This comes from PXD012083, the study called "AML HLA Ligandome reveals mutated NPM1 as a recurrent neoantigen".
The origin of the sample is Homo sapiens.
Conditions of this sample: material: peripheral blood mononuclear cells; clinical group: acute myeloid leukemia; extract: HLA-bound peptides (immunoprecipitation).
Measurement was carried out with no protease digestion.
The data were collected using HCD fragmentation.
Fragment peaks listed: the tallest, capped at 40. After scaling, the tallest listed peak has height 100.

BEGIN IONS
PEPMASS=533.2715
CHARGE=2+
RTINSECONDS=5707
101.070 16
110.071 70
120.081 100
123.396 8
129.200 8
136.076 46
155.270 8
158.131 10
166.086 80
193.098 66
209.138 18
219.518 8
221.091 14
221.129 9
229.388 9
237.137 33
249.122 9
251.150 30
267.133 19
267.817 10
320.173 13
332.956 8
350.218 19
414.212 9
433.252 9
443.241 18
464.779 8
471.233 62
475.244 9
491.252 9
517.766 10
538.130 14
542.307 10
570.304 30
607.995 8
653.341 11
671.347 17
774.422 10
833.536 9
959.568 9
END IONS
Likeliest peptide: GYIHVTQTF, 0.99
PTMs: none
Share of listed intensity explained: 72%
Protein: Protein NKG7 (NKG7, Q16617)
Species: Homo sapiens
Observed mass: 1064.528 Da
Stretches of unproven order: G1-Y2, I3-H4
Fragment assignments: 166.086: y1 +F | 267.133: y2 +T | 221.091: b2 +GY | 471.233: b4 +IH | 570.304: b5 +V | 671.347: b6 +T | 249.122: y2-18 | 653.341: b6-18 | 193.098: a2 | 443.241: a4 | 542.307: a5 | 251.150: int. IH | 350.218: int. IHV | 414.212: int. YIH | 101.070: imm(Q) | 110.071: imm(H) | 120.081: imm(F) | 136.076: imm(Y)